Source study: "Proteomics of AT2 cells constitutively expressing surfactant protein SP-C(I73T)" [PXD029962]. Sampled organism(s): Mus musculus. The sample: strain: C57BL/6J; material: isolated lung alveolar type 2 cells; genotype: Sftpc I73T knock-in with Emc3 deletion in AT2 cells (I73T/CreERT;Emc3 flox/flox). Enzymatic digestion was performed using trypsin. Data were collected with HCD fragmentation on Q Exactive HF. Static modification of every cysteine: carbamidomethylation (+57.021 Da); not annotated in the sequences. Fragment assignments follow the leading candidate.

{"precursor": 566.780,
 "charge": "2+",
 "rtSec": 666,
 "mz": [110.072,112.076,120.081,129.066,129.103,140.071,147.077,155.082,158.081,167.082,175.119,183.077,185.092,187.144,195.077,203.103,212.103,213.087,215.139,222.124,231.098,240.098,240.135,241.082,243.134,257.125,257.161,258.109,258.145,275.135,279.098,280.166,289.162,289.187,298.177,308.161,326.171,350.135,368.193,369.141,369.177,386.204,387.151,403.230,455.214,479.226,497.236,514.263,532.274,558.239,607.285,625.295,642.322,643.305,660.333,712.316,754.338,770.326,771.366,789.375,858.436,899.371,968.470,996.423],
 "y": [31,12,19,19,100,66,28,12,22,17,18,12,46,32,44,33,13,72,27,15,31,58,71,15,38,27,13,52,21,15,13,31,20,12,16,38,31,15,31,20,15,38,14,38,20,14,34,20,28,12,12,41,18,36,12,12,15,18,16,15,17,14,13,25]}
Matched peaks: 147.077 y_2 +AG; 275.135 y_3 +Q; 403.230 y_4 +K; 532.274 y_5 +E; 660.333 y_6 +Q; 789.375 y_7 +E; 231.098 b_2 +ET; 129.066 y_2-H2O; 257.125 y_3-H2O; 258.109 y_3-NH3; 386.204 y_4-NH3; 514.263 y_5-H2O; 642.322 y_6-H2O; 643.305 y_6-NH3; 771.366 y_7-H2O; 213.087 b_2-H2O; 326.171 b_3-H2O; 455.214 b_4-H2O; 712.316 b_6-H2O; 968.470 b_8-H2O; 203.103 a_2; 369.141 int(EQE-H2O); 387.151 int(EQE)
Candidate: ETIEQEKQAG, 99%
Modifications: none
Chemical formula: C46H77N13O20
Intensity explained: 36%
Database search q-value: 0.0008
Taxon: Mus musculus